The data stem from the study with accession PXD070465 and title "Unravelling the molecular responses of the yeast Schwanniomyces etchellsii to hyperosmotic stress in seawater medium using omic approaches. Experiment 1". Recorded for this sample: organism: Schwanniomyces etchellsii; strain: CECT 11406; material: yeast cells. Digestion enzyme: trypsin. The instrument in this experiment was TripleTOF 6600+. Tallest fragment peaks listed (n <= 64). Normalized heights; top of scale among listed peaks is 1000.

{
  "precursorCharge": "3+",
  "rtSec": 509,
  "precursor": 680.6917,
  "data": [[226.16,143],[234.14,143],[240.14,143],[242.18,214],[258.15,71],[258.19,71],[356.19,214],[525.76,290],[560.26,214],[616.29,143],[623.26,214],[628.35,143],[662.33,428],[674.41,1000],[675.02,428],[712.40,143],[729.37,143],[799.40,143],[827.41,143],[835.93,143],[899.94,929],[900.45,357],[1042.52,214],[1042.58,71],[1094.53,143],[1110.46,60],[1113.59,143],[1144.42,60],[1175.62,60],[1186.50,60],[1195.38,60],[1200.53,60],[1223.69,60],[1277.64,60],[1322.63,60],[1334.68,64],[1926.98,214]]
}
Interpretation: IKQNIDSQAPKEPIDESK
Certainty: fairly confident, 90%
Modifications: none
Elemental formula: C87H146N24O32
Calculated monoisotopic mass: 2039.0535 Da
Mass error: -0.1 ppm
Backbone bonds with an ion: 6 of 17
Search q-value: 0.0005
Neutral mass: 2039.053 Da
Order not fixed by the main ion series: Q3-D6, S7-Q8, A9-K11, E12-E16, S17-K18
Assigned peaks:
234.14  y2
242.18  b2
356.19  int. QNI
675.02  p-NH3 3+
712.40  b6
827.41  y15-NH3 2+
899.94  y16 2+
1113.59  y10
1223.69  b11
1926.98  y17